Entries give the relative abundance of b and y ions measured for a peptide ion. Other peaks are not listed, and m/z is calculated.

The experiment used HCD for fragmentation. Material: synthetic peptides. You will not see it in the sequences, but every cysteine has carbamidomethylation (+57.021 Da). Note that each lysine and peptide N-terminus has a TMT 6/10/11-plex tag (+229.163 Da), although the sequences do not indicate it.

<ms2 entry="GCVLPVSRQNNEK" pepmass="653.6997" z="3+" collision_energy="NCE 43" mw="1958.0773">
<productMz>287.192 376.276 447.222 505.318 546.291 549.818 552.802 602.336 619.361 650.862 659.375 707.404 733.404 756.428 792.412 855.496 861.463 1300.717</productMz>
<i>210 450 779 130 999 60 30 80 140 140 849 60 130 60 40 90 90 70</i>
<ion>"b1" "y1" "b2" "y2" "b3" "b8^2" "y7^2" "y8^2" "y3" "y9^2" "b4" "y10^2" "y4" "b5" "b12^2" "b6" "y5" "y9"</ion>
</ms2>

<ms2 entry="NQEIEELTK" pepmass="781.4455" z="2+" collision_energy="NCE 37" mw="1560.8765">
<productMz>344.213 376.276 472.272 477.323 590.407 601.314 714.398 719.450 843.441 848.493 961.577 972.484 1085.568 1090.619 1186.615 1218.678</productMz>
<i>549 539 410 450 330 999 370 270 410 280 180 500 170 80 70 50</i>
<ion>"b1" "y1" "b2" "y2" "y3" "b3" "b4" "y4" "b5" "y5" "y6" "b6" "b7" "y7" "b8" "y8"</ion>
</ms2>

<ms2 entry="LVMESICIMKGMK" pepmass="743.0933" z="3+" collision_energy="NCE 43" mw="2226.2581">
<productMz>343.254 376.276 442.323 461.301 507.316 526.822 564.338 573.363 583.364 663.379 702.406 719.921 763.437 789.438 827.958 832.471 860.982 893.479 902.522 921.596 926.502 943.013 1052.636 1062.552 1165.720 1175.637 1306.677 1325.751 1525.867</productMz>
<i>999 380 559 60 100 80 390 220 40 70 270 30 90 240 20 30 10 60 90 70 10 30 80 100 30 40 20 40 10</i>
<ion>"b1" "y1" "b2" "y4^2" "y2" "y5^2" "y3" "b3" "y6^2" "y7^2" "b4" "y8^2" "y9^2" "b5" "y10^2" "b10^2" "b11^2" "y11^2" "b6" "y4" "b12^2" "y12^2" "y5" "b7" "y6" "b8" "b9" "y7" "y9"</ion>
</ms2>

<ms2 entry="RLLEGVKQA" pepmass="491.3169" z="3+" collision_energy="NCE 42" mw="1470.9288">
<productMz>193.639 218.114 250.181 306.723 371.245 386.271 399.755 449.290 499.355 575.371 612.439 627.919 674.440 731.461 741.482 798.503 860.504 897.572 973.588</productMz>
<i>500 140 140 130 470 569 719 210 100 999 100 200 170 470 330 480 170 490 70</i>
<ion>"b1^2" "y2" "b2^2" "b3^2" "b4^2" "b1" "b5^2" "b6^2" "b2" "y3" "b3" "b7^2" "y4" "y5" "b4" "b5" "y6" "b6" "y7"</ion>
</ms2>

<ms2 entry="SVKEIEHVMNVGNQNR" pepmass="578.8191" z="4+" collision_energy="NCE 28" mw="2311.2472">
<productMz>427.924 451.789 460.947 504.627 508.331 542.641 572.853 575.664 588.285 641.382 687.353 690.916 801.396 932.437</productMz>
<i>999 55 555 222 55 444 777 278 444 611 111 111 222 222</i>
<ion>"b7^3" "b4^2" "b8^3" "b9^3" "b5^2" "b10^3" "b6^2" "b11^3" "y5" "b7^2" "y6" "b8^2" "y7" "y8"</ion>
</ms2>